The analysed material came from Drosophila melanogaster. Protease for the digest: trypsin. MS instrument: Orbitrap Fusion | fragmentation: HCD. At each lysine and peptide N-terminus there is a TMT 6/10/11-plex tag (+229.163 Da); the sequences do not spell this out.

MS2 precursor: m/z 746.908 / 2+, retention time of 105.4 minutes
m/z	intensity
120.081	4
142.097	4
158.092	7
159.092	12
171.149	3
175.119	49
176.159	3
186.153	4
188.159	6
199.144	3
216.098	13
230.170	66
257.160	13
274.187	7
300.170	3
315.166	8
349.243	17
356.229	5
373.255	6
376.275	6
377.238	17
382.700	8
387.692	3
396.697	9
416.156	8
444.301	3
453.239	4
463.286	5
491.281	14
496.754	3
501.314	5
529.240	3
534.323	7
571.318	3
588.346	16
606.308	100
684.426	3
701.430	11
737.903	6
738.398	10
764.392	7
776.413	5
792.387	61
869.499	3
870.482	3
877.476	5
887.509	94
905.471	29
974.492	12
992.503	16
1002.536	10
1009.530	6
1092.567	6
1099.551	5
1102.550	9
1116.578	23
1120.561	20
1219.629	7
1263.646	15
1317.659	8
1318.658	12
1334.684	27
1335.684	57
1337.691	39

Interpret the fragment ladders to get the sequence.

Precursor m/z 746.908 at 2+ works out to 1491.801 Da neutral mass.

y ladder, starting at 19.018 for water plus a proton, read from the C-terminus:
y1 175.119: +156.101 = R
y2 274.187: +99.068 = V
y3 373.255: +99.068 = V
y4 501.314: +128.059 = Q
y5 588.346: +87.032 = S
y6 701.430: +113.084 = L/I
y7 887.509: +186.079 = W
y8 1002.536: +115.027 = D
y9 1116.578: +114.042 = N
From the last y ion to the intact peptide (MH+): 376.23 = F with the terminal +229.16

b series from the N-terminal end, starting value H+ (1.007):
b1 377.238: +376.231 = F with the terminal +229.16
b2 491.281: +114.043 = N
b3 606.308: +115.027 = D
b4 792.387: +186.079 = W
b5 905.471: +113.084 = L/I
b6 992.503: +87.032 = S
b7 1120.561: +128.058 = Q
b8 1219.629: +99.068 = V
From: last b ion; to: whole peptide (MH+ - H2O); difference: 255.17 = tentatively R + V, order unknown

The peptide assignment is FNDWISQVVR, for which the calculated mass is 1491.804 Da. These steps cannot tell L from I.

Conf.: almost certain, 99%
Fragment annotation:
b3	606.308
y7	887.509
intact tag	230.170
b4	792.387
y1	175.119
b5	905.471
y9	1116.578
b7	1120.561
b1	377.238
a1	349.243
y5	588.346
b6	992.503
b2	491.281
internal SQ	216.098
y2-NH3	257.160
imm(W)	159.092
b6-H2O	974.492
y6	701.430
y8	1002.536
prec-NH3++	738.398
b7-H2O	1102.550
internal NDW	416.156
internal SQV	315.166
y1-NH3	158.092
y2	274.187
a4	764.392
b8	1219.629
y3	373.255
a7	1092.567
prec-H2O++	737.903
y4	501.314
a5	877.476
y3-NH3	356.229
a2	463.286
y9-NH3	1099.551
imm(F)	120.081
y7-NH3	870.482
y7-H2O	869.499
y5-NH3	571.318
internal VV-CO	171.149
internal WI	300.170
internal NDWI	529.240
internal VV	199.144